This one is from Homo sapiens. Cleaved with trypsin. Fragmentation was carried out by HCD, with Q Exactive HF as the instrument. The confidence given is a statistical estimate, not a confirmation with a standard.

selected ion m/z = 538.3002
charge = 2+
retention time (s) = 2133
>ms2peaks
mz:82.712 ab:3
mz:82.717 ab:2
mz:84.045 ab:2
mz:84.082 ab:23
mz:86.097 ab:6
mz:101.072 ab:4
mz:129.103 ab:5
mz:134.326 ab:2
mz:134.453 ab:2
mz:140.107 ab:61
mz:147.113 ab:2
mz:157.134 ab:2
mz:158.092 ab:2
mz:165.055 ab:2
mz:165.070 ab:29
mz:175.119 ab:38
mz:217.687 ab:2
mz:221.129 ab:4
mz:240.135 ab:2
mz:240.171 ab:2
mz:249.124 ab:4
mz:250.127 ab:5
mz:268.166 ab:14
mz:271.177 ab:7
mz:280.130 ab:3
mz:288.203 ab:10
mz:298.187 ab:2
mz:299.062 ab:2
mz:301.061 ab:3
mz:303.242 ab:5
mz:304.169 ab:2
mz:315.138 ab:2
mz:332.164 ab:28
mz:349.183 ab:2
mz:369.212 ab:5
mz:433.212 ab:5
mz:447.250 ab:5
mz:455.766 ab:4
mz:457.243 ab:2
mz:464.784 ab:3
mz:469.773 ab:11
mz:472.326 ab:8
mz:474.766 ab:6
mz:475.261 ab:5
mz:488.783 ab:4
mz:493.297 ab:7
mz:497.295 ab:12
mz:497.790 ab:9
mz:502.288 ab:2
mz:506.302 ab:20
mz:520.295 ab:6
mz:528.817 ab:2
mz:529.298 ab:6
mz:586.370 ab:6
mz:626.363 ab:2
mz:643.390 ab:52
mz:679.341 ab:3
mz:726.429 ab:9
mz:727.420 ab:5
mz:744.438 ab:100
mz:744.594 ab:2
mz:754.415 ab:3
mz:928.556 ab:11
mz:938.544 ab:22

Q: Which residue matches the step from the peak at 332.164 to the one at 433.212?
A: The gap comes to 101.048. The residue that fits is threonine (T), residue mass 101.048.

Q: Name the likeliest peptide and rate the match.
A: M(+15.99)K(+56.03)TGNK(+56.03)IR 90%

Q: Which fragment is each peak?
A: 86.097 is imm L/I, 158.092 is y1-NH3, 175.119 is y1, 268.166 is b2-CH4SO, 271.177 is y2-NH3, 288.203 is y2, 304.169 is a2, 315.138 is b2-NH3, 332.164 is b2, 369.212 is b3-CH4SO, 433.212 is b3, 457.243 is internal K(+56.03)TGN, 464.784 is y7²⁺, 472.326 is y3, 506.302 is prec-CH4SO²⁺, 529.298 is prec-H2O²⁺, 586.370 is y4, 626.363 is y5-NH3, 643.390 is y5, 726.429 is y6-H2O, 744.438 is y6, 928.556 is y7

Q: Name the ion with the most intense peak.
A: m/z 744.438 is due to y6, that is, the last 6 residues (TGNKIR), charge 1+.

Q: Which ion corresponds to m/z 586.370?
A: That's y4 at m/z 586.370, in other words the last 4 residues (NKIR), charge 1+.

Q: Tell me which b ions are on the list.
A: b2 and b3.

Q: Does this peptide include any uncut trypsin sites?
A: No site was missed.